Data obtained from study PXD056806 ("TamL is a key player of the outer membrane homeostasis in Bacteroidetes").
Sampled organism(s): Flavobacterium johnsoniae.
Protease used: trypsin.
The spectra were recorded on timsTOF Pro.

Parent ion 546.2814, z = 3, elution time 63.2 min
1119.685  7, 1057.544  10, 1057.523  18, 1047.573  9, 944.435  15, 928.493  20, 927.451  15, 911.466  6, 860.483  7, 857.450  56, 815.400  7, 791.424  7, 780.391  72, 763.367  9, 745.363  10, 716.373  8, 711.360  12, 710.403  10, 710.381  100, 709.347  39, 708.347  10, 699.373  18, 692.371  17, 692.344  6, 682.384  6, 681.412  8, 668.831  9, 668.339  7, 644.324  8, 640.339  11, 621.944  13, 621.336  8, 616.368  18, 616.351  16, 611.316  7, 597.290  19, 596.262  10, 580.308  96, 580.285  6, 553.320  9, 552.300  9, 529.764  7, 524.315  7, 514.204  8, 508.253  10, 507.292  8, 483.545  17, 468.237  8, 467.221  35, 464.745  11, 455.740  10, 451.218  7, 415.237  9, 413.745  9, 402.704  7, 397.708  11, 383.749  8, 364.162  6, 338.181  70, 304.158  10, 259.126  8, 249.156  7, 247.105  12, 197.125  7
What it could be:
* LTSHLSAFAELEYR, probability 99%
PTMs: none | Explained intensity: 57% | Bonds covered: 7 of 13 | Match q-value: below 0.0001 | Precursor neutral mass: 1635.822 Da
Peak annotations:
1119.685  7 <none>, 1057.544  10 <none>, 1057.523  18 <b10>, 1047.573  9 <none>, 944.435  15 <none>, 928.493  20 <b9>, 927.451  15 <y7>, 911.466  6 <none>, 860.483  7 <none>, 857.450  56 <b8>, 815.400  7 <none>, 791.424  7 <none>, 780.391  72 <y6>, 763.367  9 <y6-NH3>, 745.363  10 <none>, 716.373  8 <none>, 711.360  12 <none>, 710.403  10 <none>, 710.381  100 <b7>, 709.347  39 <y5>, 708.347  10 <none>, 699.373  18 <none>, 692.371  17 <b7-H2O>, 692.344  6 <none>, 682.384  6 <a7>, 681.412  8 <none>, 668.831  9 <none>, 668.339  7 <y11 2+>, 644.324  8 <none>, 640.339  11 <none>, 621.944  13 <none>, 621.336  8 <b6-H2O>, 616.368  18 <none>, 616.351  16 <none>, 611.316  7 <none>, 597.290  19 <none>, 596.262  10 <none>, 580.308  96 <y4>, 580.285  6 <none>, 553.320  9 <none>, 552.300  9 <none>, 529.764  7 <none>, 524.315  7 <none>, 514.204  8 <none>, 508.253  10 <none>, 507.292  8 <none>, 483.545  17 <none>, 468.237  8 <none>, 467.221  35 <y3>, 464.745  11 <b9 2+>, 455.740  10 <b9-H2O 2+>, 451.218  7 <none>, 415.237  9 <none>, 413.745  9 <none>, 402.704  7 <none>, 397.708  11 <none>, 383.749  8 <none>, 364.162  6 <none>, 338.181  70 <y2>, 304.158  10 <none>, 259.126  8 <none>, 249.156  7 <none>, 247.105  12 <none>, 197.125  7 <b2-H2O>